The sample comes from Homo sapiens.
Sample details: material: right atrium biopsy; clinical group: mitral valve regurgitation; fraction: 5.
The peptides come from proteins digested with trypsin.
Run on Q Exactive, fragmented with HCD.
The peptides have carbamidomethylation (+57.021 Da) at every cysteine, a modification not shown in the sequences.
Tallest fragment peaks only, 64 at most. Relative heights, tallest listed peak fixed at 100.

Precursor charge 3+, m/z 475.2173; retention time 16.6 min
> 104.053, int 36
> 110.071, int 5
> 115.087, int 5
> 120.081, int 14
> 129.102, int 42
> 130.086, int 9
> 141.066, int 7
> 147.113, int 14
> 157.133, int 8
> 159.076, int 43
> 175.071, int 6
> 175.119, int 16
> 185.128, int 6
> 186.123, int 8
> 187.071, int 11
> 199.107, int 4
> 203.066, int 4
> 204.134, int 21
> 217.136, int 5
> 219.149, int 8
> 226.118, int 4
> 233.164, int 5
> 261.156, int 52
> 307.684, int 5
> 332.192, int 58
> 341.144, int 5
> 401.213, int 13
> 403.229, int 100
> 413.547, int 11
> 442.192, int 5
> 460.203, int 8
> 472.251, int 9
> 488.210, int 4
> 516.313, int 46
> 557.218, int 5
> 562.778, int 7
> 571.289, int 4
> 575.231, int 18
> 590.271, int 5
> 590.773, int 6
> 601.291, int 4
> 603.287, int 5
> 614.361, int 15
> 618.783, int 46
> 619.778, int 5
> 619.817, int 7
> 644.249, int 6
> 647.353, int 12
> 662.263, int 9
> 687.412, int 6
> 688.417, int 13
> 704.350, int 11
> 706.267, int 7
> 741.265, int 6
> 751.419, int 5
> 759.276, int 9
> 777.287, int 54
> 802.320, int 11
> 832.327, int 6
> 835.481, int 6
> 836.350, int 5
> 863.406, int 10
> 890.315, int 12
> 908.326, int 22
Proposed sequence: DSKEDSDMLAAGGK
Posterior probability: 99%
Mods: none
Formula: C56H94N16O25S
Calculated monoisotopic mass: 1422.6297 Da
Matched intensity: 61%
Cleavages seen: 11 of 13
Protein match: Reticulon-4 (RTN4, Q9NQC3)
Location: 398-411
Precursor neutral mass: 1422.630 Da
Labelled peaks:
ion	m/z
imm(M)	104.053
y1-H2O	129.102
y1-NH3	130.086
y1	147.113
int. LA-CO	157.133
a2	175.071
int. LA	185.128
y2-H2O	186.123
b2	203.066
y2	204.134
y3	261.156
y4	332.192
y5	403.229
b4-H2O	442.192
b4	460.203
y6	516.313
b5-H2O	557.218
b5	575.231
b6-H2O	644.249
y7	647.353
b6	662.263
b7-H2O	759.276
b7	777.287
b8-H2O	890.315
b8	908.326